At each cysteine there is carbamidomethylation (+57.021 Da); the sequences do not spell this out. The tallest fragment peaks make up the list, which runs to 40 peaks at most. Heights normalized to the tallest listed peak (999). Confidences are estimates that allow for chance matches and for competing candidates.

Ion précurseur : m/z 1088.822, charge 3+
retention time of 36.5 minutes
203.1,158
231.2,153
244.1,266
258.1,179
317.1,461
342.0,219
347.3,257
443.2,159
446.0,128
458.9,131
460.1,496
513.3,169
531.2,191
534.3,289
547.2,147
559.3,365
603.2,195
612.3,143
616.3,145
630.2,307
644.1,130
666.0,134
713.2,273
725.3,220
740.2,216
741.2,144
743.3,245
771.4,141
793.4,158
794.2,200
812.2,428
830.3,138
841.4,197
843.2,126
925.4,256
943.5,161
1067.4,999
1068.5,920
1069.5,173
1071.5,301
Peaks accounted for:
603.2	y6
740.2	y7
841.4	y8
1067.4	y10
534.3	y10 2+
203.1	b2
317.1	b3
446.0	b4
547.2	b5
258.1	y2-NH3
1071.5	y19-H2O 2+
644.1	b6-NH3
Candidate peptides:
1. MANETNDEAEQTEETIEVYPETHGSAIQK (prob. 90%)
Molecular formula: C135H210N36O56S | Monoisotopic mass: 3263.4412 Da | Backbone bonds with an ion: 8 of 28 | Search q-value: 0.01 | Residues whose order the peaks leave open: M1-A2, N6-Y19, P20-E21, G24-K29

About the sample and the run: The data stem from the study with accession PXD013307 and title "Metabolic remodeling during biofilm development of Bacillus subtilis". Sample from Bacillus subtilis subsp. subtilis NCIB 3610 = ATCC 6051 = DSM 10. Sample conditions: strain: NCIB 3610; material: pellicle biofilm cells; time: 32 h. Protein digestion was performed with trypsin. Dissociation method: HCD. Fragment masses are of low resolution, good to about 0.5 m/z.